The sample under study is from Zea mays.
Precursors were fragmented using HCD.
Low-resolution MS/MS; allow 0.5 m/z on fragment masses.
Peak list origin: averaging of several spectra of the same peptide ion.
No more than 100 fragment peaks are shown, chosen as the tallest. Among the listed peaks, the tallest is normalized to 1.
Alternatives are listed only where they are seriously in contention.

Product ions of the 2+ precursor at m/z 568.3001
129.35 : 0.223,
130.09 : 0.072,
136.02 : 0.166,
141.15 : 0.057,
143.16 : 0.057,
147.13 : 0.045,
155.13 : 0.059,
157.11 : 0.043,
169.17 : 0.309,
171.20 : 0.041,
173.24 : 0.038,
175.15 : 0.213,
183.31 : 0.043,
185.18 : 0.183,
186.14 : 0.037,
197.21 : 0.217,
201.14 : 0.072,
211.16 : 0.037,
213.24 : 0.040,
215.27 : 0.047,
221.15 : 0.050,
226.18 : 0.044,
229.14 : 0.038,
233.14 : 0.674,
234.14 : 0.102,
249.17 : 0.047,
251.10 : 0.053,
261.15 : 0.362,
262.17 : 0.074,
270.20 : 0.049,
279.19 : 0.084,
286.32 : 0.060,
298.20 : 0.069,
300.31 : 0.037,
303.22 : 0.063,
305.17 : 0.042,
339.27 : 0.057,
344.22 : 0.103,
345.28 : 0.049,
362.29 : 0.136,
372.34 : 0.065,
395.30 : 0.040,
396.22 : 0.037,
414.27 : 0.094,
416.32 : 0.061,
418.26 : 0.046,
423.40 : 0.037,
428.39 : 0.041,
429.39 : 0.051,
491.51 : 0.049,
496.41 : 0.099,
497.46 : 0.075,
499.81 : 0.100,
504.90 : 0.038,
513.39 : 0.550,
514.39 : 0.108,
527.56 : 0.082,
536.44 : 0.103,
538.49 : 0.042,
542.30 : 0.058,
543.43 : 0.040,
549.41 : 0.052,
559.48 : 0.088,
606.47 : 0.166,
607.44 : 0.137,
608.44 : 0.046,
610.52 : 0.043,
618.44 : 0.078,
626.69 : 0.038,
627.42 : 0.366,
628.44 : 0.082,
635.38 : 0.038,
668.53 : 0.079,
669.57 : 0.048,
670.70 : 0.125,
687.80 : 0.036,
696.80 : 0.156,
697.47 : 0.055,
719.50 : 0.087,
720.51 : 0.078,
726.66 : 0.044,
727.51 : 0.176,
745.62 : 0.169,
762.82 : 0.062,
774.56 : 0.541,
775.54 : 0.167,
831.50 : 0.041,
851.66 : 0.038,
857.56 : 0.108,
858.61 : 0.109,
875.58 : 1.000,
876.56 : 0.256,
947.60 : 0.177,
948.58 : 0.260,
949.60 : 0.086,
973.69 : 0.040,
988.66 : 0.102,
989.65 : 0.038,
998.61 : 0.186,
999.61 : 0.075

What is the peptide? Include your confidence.
M[+15.9949]LTFNPLQR
Chance of being right: 0.99

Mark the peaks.
y1 175.15, y2 303.22, y3 416.32, y4 513.39, y5 627.42, y6 774.56, y7 875.58, y8 988.66, b2 261.15, b3 362.29, y2-NH3 286.32, y7-H2O 857.56, b3-H2O 344.22, a2 233.14, precursor-H2O 2+ 559.48, y4 isotope 514.39, y5 isotope 628.44, y6 isotope 775.54, y7 isotope 876.56, y8 isotope 989.65

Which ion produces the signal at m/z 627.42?
Identity of m/z 627.42: y5 - the last 5 residues (NPLQR), charge 1+.